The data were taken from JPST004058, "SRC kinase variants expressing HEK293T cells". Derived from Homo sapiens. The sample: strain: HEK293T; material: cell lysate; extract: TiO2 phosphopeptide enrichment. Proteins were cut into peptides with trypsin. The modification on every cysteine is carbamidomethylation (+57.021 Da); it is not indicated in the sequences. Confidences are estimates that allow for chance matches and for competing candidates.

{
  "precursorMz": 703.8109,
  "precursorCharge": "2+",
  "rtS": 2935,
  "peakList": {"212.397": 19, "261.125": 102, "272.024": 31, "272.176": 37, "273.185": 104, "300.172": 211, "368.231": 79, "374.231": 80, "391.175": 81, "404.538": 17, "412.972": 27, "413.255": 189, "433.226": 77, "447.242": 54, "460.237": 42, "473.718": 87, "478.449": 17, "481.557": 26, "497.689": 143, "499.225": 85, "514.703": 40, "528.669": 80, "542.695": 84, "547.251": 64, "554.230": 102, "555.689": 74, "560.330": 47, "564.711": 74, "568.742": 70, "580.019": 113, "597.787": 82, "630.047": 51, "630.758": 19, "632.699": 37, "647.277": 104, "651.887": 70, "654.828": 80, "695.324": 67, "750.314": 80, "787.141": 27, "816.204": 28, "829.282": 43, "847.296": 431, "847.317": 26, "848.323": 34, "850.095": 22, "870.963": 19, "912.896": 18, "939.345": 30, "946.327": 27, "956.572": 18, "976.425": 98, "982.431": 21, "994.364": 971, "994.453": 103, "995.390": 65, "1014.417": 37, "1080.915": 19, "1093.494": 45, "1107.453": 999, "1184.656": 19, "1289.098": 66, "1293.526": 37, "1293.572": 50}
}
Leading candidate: LWLFGY[Phospho]DEQR, probability 0.99
Mods: phosphorylation on Y6; Molecular formula: C63H88N15O20P; Calculated mass: 1405.6068 Da; Intensity explained: 58%; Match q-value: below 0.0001; Species: Homo sapiens; Precursor neutral mass: 1405.607 Da
Peak assignments: 272.18 is a2 | 300.17 is b2 | 413.26 is b3 | 447.24 is int(WLF) | 497.69 is y7^2 | 547.25 is y4 | 554.23 is y8^2 | 560.33 is b4 | 647.28 is y9^2 | 654.83 is p-H3PO4^2 | 829.28 is y6-H2O | 847.30 is y6 | 994.36 is y7 | 1107.45 is y8 | 1293.53 is y9